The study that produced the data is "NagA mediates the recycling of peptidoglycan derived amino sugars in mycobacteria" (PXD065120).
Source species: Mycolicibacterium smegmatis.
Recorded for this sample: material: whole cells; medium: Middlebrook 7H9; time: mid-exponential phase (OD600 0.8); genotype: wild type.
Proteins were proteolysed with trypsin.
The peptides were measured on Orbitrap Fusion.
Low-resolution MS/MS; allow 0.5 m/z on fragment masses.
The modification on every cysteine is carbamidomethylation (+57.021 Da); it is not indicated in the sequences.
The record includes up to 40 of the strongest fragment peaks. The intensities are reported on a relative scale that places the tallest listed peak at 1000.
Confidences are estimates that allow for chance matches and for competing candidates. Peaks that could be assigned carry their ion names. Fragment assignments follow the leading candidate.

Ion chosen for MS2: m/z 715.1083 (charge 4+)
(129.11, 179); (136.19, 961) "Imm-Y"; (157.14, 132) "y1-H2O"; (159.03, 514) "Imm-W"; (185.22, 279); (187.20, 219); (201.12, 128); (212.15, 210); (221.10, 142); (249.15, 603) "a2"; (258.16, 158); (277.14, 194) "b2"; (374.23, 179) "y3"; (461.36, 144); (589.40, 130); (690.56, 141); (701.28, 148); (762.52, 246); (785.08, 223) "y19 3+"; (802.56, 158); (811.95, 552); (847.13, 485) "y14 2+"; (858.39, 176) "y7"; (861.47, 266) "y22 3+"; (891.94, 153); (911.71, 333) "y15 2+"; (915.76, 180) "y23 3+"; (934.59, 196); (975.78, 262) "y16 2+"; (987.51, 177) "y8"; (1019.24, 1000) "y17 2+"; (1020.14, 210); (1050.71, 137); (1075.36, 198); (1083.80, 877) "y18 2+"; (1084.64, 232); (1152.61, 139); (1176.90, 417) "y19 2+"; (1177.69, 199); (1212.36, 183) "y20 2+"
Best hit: IYGTAWESQEALDRHLELIEEAQR, 99%
Chemical formula: C125H193N35O42 | Error: -0.0 ppm | Share of listed intensity explained: 62% | Bond coverage: 12 of 23 | Protein's organism: Mycolicibacterium smegmatis | Observed mass: 2856.404 Da